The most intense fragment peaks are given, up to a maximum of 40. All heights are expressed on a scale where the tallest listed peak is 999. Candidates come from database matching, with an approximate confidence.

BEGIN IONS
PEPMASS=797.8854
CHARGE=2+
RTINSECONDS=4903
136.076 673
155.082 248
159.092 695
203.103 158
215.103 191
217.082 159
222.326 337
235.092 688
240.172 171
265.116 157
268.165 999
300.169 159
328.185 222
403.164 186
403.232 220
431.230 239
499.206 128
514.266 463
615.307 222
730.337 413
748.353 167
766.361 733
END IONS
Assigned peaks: 136.08 immonium Y, 155.08 internal-PG, 159.09 immonium W, 203.10 internal-TT, 215.10 b2+, 217.08 y2-H2O+, 235.09 y2+, 265.12 internal-YT, 268.17 internal-PGI, 300.17 internal-IW, 328.19 b3+, 431.23 internal-PGIY, 499.21 y4+, 514.27 b4+, 615.31 b5+, 730.34 b6+, 748.35 y7-H2O+, 766.36 y7+
Candidate peptides:
  VDIWTDVPGIYTTD	0.99
Mods: none | Monoisotopic mass: 1593.7563 Da | Matched intensity: 88% | Observed mass: 1593.756 Da | Peptide ends: one end was not made by the enzyme

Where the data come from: Digestion enzyme: trypsin. The method of fragmentation was HCD.